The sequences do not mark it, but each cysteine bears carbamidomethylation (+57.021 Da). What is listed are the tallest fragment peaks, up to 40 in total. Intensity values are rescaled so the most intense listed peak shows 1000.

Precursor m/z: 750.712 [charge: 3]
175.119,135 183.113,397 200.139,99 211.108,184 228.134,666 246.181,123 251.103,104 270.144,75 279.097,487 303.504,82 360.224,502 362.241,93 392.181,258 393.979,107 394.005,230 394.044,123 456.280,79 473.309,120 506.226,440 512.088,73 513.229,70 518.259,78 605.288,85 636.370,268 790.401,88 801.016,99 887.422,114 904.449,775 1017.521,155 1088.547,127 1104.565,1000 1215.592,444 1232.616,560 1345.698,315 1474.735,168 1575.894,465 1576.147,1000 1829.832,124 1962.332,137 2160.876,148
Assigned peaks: y3 362.241; y7 790.401; y8 904.449; y9 1017.521; y10 1104.565; y11 1232.616; y12 1345.698; y13 1474.735; b2 228.134; b2-NH3 211.108; b9-H2O 887.422; b12-H2O 1215.592; a2 200.139
Putative peptide: LNSSSSTVEIQSINNANESKK
Assignment confidence: 0.90
Formula: C91H156N28O38; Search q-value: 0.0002; Taxon: Schistosoma mansoni

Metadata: Taxon: Schistosoma mansoni. Conditions of this sample: material: esophageal fragment; time: adult, 45 days after mouse infection. The proteins had been digested by trypsin.